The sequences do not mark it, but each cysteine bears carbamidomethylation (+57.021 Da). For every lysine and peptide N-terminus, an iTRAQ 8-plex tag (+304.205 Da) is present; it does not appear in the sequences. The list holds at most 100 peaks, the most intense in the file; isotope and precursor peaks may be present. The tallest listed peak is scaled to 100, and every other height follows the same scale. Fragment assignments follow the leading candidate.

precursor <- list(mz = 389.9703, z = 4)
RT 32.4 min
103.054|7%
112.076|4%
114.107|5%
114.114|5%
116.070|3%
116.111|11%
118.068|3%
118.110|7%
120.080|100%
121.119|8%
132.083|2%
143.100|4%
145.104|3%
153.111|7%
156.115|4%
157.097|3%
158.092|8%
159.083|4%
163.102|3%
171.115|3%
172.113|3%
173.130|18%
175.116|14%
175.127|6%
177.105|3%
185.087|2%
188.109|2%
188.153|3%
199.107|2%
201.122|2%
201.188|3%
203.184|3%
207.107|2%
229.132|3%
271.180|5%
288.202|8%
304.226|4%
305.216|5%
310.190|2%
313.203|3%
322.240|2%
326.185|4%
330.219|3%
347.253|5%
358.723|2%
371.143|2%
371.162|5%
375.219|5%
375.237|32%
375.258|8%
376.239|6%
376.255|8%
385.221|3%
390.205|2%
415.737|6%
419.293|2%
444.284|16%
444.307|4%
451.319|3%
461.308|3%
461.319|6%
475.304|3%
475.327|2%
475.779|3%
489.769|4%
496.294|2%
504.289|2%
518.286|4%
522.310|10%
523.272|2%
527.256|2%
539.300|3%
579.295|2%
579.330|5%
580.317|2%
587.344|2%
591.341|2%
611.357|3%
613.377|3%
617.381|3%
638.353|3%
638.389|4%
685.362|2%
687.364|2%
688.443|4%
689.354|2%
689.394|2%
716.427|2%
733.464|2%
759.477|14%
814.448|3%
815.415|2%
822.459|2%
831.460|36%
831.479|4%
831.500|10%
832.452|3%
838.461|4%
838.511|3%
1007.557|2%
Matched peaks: 114.11 (reporter); 114.11 (reporter); 116.11 (reporter); 118.11 (reporter); 121.12 (reporter); 158.09 (y_1-NH3); 175.12 (y_1); 271.18 (y_2-NH3); 288.20 (y_2); 358.72 (b_4 2+); 375.24 (y_3); 376.24 (y_3 13C); 461.32 (b_1); 489.77 (b_6 2+); 504.29 (y_4-H2O); 518.29 (b_7 2+); 522.31 (y_4); 579.33 (y_5); 688.44 (a_4); 716.43 (b_4); 814.45 (b_5-NH3); 831.46 (b_5)
Sequence: RPTGDFGFSLR
Certainty: probable, 90%
Elemental formula: C63[13C]7H109N20[15N]O19; Theoretical neutral mass: 1555.8414 Da; Error: +6.9 ppm; Explained intensity: 32%; Bonds covered: 8 of 10; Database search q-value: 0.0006; Species: Felis catus; Order taken from the database: P2-G4

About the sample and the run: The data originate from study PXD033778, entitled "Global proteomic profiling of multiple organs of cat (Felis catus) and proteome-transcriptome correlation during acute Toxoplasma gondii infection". Species sampled: Felis catus. Peptides were generated by digestion with trypsin. Tandem mass spectra were obtained on TripleTOF 5600.